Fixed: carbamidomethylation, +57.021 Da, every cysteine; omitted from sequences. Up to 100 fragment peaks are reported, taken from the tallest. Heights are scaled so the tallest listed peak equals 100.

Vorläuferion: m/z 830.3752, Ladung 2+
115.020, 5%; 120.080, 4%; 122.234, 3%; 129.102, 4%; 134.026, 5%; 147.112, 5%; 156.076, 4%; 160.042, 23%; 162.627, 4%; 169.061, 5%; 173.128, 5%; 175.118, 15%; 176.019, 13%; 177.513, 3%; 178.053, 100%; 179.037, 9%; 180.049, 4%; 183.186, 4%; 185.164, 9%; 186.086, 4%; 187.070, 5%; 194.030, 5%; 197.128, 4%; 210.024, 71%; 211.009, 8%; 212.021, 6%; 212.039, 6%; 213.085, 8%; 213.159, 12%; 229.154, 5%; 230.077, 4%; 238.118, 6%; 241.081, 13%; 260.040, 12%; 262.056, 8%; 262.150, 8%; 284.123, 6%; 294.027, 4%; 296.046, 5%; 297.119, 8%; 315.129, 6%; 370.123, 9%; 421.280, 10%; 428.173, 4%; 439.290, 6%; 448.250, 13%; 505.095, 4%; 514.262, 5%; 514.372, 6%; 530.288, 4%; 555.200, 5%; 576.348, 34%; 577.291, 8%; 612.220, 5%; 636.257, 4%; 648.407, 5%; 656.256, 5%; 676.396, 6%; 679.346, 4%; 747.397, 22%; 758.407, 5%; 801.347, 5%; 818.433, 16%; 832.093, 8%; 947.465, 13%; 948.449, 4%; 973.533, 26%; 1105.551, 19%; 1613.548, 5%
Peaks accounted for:
175.118	y1
262.150	y2
448.250	y4
577.291	y5
747.397	y7
818.433	y8
1105.551	y11
241.081	b2
370.123	b3
555.200	b5
612.220	b6
213.085	a2
297.119	EGQ-18 internal
315.129	EGQ internal
Assignment: (-17.03)-QEEGQGTEAGLESVSR (99%)
Modified residues: cyclisation to pyroglutamate on the N-terminus | Formula: C66H106N20O30 | Calculated monoisotopic mass: 1658.7384 Da | Intensity explained: 22% | Cleavages seen: 10 of 15 | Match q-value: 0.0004 | Observed mass: 1658.736 Da | Order not shown by the fragments: Q1-E2, G4-Q5, T7-E8, G10-L11, S13-V14

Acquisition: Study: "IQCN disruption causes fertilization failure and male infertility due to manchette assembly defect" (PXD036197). Sampled organism(s): Mus musculus. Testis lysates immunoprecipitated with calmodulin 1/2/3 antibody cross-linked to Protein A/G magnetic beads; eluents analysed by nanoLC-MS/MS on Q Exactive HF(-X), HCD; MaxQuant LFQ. Recorded for this sample: strain: C57BL/6J; material: testis; time: 8 weeks of age; extract: calmodulin immunoprecipitation eluate. The proteins had been digested by trypsin. Analysis was carried out on Q Exactive HF. The software merged each recognised isotope cluster into one peak at charge 1.